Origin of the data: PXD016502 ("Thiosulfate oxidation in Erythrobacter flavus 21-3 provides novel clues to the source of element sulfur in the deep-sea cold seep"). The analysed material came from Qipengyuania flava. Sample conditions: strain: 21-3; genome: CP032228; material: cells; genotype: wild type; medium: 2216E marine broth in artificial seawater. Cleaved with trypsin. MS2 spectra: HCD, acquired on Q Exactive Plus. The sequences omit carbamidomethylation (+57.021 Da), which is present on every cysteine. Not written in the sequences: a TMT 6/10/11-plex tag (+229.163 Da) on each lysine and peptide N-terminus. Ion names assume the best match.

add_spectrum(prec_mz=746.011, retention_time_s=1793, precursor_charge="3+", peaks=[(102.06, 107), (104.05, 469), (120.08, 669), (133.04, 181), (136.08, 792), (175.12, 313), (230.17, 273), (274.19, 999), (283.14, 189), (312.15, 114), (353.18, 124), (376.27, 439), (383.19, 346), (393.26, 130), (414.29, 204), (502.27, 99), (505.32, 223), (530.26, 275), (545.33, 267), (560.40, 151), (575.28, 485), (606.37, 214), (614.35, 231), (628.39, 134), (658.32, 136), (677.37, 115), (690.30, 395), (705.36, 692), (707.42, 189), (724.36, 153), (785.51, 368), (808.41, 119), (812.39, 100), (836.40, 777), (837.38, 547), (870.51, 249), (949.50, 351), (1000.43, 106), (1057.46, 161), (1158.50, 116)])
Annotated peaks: 175.12 y1 +R; 274.19 y2 +V; 575.28 y5 +GED; 690.30 y6 +N[Deamidated]; 1000.43 y8 +YF; 1057.46 y9 +G; 1158.50 y10 +T; 414.29 b2 +LA; 545.33 b3 +M; 705.36 b4 +C; 836.40 b5 +M; 677.37 a4; 808.41 a5; 102.06 imm. E; 104.05 imm. M; 120.08 imm. F; 133.04 imm. C(cam); 136.08 imm. Y; 230.17 intact tag
Assignment: LAMCMIETGYFN[Deamidated]GEDVR (99%)
Modified residues: deamidation on N12; Monoisotopic mass: 2235.0213 Da; Backbone bonds with an ion: 11 of 16; Measured neutral mass: 2235.011 Da; Order not fixed by the main ion series: L1-A2, I6-E7, Y10-F11, G13-D15